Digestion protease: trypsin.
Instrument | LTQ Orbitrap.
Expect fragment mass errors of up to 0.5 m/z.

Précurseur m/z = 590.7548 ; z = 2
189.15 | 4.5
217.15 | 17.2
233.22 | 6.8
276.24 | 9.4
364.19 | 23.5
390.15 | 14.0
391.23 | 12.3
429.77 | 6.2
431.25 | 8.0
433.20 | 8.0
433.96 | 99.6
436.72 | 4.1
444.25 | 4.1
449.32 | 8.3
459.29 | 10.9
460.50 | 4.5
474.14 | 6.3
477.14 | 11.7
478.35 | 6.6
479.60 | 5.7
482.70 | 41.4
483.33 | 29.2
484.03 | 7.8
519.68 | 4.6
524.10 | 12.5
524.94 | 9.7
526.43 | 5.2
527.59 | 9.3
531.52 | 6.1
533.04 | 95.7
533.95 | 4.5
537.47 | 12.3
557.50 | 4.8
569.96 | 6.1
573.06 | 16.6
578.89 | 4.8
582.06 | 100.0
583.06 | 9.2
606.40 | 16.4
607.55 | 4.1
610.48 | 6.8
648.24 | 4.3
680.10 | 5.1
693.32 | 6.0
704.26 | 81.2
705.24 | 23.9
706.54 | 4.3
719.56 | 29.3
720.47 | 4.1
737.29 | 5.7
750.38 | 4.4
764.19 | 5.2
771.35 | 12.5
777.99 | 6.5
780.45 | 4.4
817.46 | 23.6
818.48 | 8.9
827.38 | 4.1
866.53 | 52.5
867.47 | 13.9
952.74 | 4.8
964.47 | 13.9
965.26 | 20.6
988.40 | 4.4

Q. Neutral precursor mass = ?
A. It comes to 1179.495 Da, via (m/z − 1.00728) × 2.

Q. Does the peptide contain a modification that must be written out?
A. Yes, the peptide bears phosphorylation on S5.

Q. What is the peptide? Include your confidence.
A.
- TDFIS(ph)FNTR | very high

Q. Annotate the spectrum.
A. 276.24 y2 | 390.15 y3 | 537.47 y4 | 704.26 y5 | 817.46 y6 | 964.47 y7 | 482.70 y7(2+) | 217.15 b2 | 364.19 b3 | 477.14 b4 | 606.40 y5-H3PO4 | 719.56 y6-H3PO4 | 866.53 y7-H3PO4 | 433.96 y7-H3PO4(2+) | 459.29 b4-H2O | 693.32 b6-H3PO4 | 988.40 b8-H2O | 189.15 a2 | 449.32 a4 | 582.06 precursor-H2O(2+) | 607.55 y5-H3PO4 M+1 | 705.24 y5 M+1 | 720.47 y6-H3PO4 M+1 | 818.48 y6 M+1 | 867.47 y7-H3PO4 M+1

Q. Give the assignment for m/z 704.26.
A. The annotation at m/z 704.26 is y5, which stands for the last 5 residues (SFNTR), charge 1+.

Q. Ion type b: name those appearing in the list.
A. b2, b3 and b4.